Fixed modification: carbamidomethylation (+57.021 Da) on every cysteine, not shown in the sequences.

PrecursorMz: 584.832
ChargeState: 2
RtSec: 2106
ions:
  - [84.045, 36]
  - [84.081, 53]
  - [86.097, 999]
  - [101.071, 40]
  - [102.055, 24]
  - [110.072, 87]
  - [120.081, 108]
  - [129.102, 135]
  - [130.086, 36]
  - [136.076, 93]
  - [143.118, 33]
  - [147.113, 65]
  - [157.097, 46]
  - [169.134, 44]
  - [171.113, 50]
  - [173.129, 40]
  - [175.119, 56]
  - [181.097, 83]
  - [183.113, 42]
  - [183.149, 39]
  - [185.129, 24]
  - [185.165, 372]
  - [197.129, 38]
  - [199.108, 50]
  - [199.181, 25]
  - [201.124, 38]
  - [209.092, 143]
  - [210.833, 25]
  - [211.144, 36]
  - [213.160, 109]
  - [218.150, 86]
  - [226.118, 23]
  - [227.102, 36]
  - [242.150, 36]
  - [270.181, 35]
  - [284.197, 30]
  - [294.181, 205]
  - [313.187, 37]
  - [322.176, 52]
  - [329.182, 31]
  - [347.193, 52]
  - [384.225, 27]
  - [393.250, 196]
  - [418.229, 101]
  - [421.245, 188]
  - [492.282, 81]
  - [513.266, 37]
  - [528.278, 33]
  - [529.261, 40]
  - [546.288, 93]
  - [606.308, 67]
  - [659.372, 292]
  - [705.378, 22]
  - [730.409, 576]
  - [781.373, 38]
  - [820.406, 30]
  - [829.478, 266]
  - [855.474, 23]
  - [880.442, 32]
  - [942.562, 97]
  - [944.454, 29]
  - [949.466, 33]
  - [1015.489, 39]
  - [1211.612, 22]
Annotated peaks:
147.113 y1 +K
218.150 y2 +A
347.193 y3 +E
418.229 y4 +A
546.288 y5 +Q
659.372 y6 +L
730.409 y7 +A
829.478 y8 +V
942.562 y9 +I
227.102 b2 +EP
129.102 y1-H2O
130.086 y1-NH3
201.124 y2-NH3
329.182 y3-H2O
528.278 y5-H2O
529.261 y5-NH3
209.092 b2-H2O
322.176 b3-H2O
421.245 b4-H2O
492.282 b5-H2O
102.055 a1
199.108 a2
143.118 int VA-CO
171.113 int VA
183.149 int PI-CO
185.129 int AL
211.144 int PI
242.150 int LQ
284.197 int IVA
313.187 int ALQ
384.225 int ALQA
84.045 imm(E-H2O)
84.081 imm(K-NH3)
86.097 imm(L/I)
101.071 imm(Q)
Candidate peptides:
1) EPIVALQAEAK (confidence 99%)
Mods: none
Formula: C52H89N13O17
From protein: ABC transporter permease (H16_A0289, Q0KEY1)
Residues: 194-204
Protein's organism: Cupriavidus necator
Residues whose order the peaks leave open: E1-P2
Likely interfering peptide: LVGVSSPVAAAELHEM(ox)K [z=3] - b2 213.160, b3 270.181, y8 944.454, y9 1015.489, y11 1211.612

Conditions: The biological source of the sample is Cupriavidus necator H16. Conditions of this sample: strain: H16 (DSM 428); genome: GCA_000009285.2; material: whole cells; setting: chemostat steady state; medium: minimal medium, ammonium limitation (fructose carbon source); dilution rate: 0.20 per hour. The peptides result from digestion with trypsin. Fragment spectra were generated by HCD and measured on Q Exactive HF.